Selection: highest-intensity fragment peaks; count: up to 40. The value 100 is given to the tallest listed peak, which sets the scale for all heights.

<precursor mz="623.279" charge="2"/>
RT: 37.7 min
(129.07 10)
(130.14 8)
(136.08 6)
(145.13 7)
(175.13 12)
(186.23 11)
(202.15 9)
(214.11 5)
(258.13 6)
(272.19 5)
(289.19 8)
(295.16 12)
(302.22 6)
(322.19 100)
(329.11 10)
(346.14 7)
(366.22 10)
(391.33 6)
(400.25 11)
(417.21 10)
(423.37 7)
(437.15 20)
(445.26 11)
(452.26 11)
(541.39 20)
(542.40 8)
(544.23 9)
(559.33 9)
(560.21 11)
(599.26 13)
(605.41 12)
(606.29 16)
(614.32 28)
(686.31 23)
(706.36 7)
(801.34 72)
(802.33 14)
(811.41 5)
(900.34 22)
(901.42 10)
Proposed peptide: SGSNVDSFYNR
ID confidence: 99%
Mods: none
Chemical formula: C52H76N16O20
Bond coverage: 8 of 10
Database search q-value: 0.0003
From protein: V-type proton ATPase subunit a (tcirg1b, Q7ZVM7)
Measured neutral mass: 1244.543 Da
Annotation: y6 = 801.34, p-H2O^2+ = 614.32, y5 = 686.31, y7 = 900.34, y6 isotope = 802.33, y4 = 599.26, y1 = 175.13, b5 = 445.26, y3 = 452.26, b6 = 560.21, y7 isotope = 901.42, a5 = 417.21, b4-NH3 = 329.11, y2 = 289.19, b4 = 346.14, b2 = 145.13, Y immonium = 136.08, b3-H2O = 214.11, y2-NH3 = 272.19

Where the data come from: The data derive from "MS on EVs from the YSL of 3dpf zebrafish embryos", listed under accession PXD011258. Organism of origin: Danio rerio. Recorded for this sample: material: extracellular vesicles. Digestion was done with trypsin. Measured on LTQ Orbitrap (HCD). MS2 resolution: low (0.5 m/z tolerance).